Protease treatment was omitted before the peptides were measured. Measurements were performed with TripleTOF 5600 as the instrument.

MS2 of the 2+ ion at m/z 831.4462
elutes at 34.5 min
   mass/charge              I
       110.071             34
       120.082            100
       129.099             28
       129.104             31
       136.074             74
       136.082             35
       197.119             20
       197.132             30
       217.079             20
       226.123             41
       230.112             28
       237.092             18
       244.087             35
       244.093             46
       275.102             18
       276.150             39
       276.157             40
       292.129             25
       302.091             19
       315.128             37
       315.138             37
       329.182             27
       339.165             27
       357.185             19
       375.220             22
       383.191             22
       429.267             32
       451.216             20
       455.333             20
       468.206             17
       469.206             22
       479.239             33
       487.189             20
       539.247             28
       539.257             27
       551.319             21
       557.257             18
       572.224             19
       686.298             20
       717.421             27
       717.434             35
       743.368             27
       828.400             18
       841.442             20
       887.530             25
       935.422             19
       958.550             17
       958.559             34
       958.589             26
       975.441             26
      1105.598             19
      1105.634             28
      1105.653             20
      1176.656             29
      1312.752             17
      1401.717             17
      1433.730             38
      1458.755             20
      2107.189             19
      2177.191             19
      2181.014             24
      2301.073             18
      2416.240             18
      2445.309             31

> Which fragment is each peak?
- y2, 276.157
- y3, 375.220
- y7, 717.421
- y9, 887.530
- y10, 958.559
- y11, 1105.634
- y12, 1176.656
- b3, 357.185
- b5, 557.257
- y14-H2O, 1401.717
- b3-H2O, 339.165
- b4-H2O, 468.206
- b4-NH3, 469.206
- b5-H2O, 539.247
- b6-H2O, 686.298
- b8-H2O, 828.400
- a3, 329.182
- internal SAA, 230.112
- internal NEA, 315.128
- F immonium, 120.082

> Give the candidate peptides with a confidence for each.
EINEAFAAVSAAIVKE, 0.99

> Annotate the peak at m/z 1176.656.
The ion y12 gives the peak at m/z 1176.656; it corresponds to the last 12 residues (AFAAVSAAIVKE), charge 1+.

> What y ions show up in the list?
y2, y3, y7, y9, y10, y11 and y12.

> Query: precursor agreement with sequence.
The calculated m/z comes out at 831.4409, for an error of +6.4 ppm.